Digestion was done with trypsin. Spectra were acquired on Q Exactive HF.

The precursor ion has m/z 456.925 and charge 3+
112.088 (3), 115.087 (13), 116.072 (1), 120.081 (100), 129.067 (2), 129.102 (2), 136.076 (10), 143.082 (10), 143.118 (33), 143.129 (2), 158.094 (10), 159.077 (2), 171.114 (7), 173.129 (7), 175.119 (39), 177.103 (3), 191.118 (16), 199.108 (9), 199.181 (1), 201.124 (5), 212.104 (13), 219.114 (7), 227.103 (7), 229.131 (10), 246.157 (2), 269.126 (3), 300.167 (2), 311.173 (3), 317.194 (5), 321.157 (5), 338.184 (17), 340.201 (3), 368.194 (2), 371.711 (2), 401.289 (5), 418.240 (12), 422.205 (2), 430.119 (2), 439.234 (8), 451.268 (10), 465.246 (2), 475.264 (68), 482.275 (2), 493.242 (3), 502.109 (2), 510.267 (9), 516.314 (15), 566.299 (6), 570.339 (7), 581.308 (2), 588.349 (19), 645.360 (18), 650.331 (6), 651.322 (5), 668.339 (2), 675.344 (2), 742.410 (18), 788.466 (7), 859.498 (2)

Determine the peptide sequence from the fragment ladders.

The precursor sits at m/z 456.925 with charge 3+, so the neutral mass is 1367.753 Da.

Reading from the C-terminal end, the y series starts at water plus a proton (19.018):
y1 175.119: +156.101 = R
y2 246.157: +71.038 = A
y3 317.194: +71.037 = A
y4 418.240: +101.046 = T
y5 475.264: +57.024 = G
y6 588.349: +113.085 = L/I
y8 788.466: +200.117 = perhaps L/I + S, or T + V (order unknown)
y9 859.498: +71.032 = A
From the last y ion up to MH+: 509.26 = a gap, not read here

We read the b series from the N-terminus, starting from a proton (1.007):
b2 143.082: +142.075 = maybe A + A
b 510.267: +367.185 = a gap, not read here
b 581.308: +71.041 = A
b 668.339: +87.031 = S

Between the cleavages of b 668.339 and y 588.349, by the precursor mass: 113.08 = L/I

Together the steps give [142.075][367.185]ASLLGTAAR, with each open stretch written as its mass. Read L as L or I.

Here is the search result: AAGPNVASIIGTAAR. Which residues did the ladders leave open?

- AA: calculated 142.074, observed 142.075
- GPNV: calculated 367.186, observed 367.185
Peptide mass: 1367.752 Da (calculated).

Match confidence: firm
Fragment matches:
112.088	immonium R-NH3
115.087	a2
143.082	b2
158.094	y1-NH3
175.119	y1
229.131	y2-NH3
246.157	y2
269.126	internal GPN
300.167	y3-NH3
311.173	internal PNV
317.194	y3
368.194	internal GPNV
418.240	y4
475.264	y5
482.275	a6
493.242	b6-NH3
510.267	b6
570.339	y6-H2O
581.308	b7
588.349	y6
650.331	b8-H2O
668.339	b8
788.466	y8
859.498	y9
Looks chimeric with: GLPEDLLR [z=2] - b2 171.114, y3 401.289, y4 516.314, y5 645.360, y6 742.410